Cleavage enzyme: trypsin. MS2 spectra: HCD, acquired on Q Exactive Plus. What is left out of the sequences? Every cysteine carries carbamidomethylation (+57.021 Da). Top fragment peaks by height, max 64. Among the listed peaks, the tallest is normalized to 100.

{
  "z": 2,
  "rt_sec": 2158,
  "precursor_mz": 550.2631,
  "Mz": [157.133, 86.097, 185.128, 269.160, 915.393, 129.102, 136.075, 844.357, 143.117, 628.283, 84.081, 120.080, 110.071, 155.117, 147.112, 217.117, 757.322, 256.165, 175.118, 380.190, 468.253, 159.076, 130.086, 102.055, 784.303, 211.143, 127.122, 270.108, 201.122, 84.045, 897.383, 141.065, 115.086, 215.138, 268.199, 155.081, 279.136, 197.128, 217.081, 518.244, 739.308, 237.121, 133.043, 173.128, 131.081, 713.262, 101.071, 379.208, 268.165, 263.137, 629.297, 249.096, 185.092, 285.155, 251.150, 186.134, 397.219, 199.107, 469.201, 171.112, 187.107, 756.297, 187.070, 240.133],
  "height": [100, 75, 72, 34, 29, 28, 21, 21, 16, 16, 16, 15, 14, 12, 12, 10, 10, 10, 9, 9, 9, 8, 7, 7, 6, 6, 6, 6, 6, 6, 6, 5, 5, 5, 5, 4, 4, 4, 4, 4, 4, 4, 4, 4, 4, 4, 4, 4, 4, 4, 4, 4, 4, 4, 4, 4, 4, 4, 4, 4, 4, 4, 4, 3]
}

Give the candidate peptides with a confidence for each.
ALASECAQHL
Reliability: 0.99
Could also be: none close

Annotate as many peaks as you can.
- immonium E-H2O, 84.045
- immonium L/I, 86.097
- immonium Q, 101.071
- immonium E, 102.055
- immonium H, 110.071
- int AS-CO, 131.081
- immonium C(cam), 133.043
- int AS-H2O, 141.065
- a2, 157.133
- int AS, 159.076
- b2, 185.128
- int SE, 217.081
- y2-H2O, 251.150
- b3, 256.165
- y2, 269.160
- y3-H2O, 379.208
- y3-NH3, 380.190
- y3, 397.219
- y4, 468.253
- y5, 628.283
- y6-H2O, 739.308
- y6, 757.322
- y7, 844.357
- y8-H2O, 897.383
- y8, 915.393